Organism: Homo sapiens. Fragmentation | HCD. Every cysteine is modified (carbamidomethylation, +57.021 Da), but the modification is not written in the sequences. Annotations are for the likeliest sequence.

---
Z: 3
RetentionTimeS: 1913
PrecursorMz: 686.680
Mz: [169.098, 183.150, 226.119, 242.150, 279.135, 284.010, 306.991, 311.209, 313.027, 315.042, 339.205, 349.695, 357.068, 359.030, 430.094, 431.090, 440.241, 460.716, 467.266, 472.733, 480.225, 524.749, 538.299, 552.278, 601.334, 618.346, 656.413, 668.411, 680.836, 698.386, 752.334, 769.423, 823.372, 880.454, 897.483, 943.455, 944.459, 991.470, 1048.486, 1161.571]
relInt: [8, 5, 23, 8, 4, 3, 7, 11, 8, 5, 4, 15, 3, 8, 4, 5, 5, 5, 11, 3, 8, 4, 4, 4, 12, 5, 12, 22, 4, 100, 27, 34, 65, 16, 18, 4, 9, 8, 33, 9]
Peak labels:
internal-AP 169.098
internal-PQ 226.119
internal-IQ 242.150
internal-PAGI 339.205
y7^2 349.695
y9-H2O^2 440.241
b10^2 460.716
internal-PAGIQ 467.266
b4 480.225
b12^2 524.749
internal-PAGIQA 538.299
internal-PPQSAA 552.278
y6 601.334
y13^2 618.346
b15^2 680.836
y7 698.386
b8 752.334
y8 769.423
b9 823.372
y9-NH3 880.454
y9 897.483
b11 991.470
b12 1048.486
b13 1161.571
Putative peptide: (+42.01)-ATHQGSGAAPAGIQAPPQSAAK
Confidence: 0.90
PTMs: acetylation on the N-terminus | Monoisotopic mass: 2057.0290 Da | Share of listed intensity explained: 79% | Cleavages seen: 10 of 21 | Source protein: Apoptosis-associated speck-like protein containing a CARD (PYCARD, Q9ULZ3) | Residues: 88-109 | Neutral mass: 2057.018 Da | Residues the ladder does not order: A1-Q4, G5-A8, P17-K22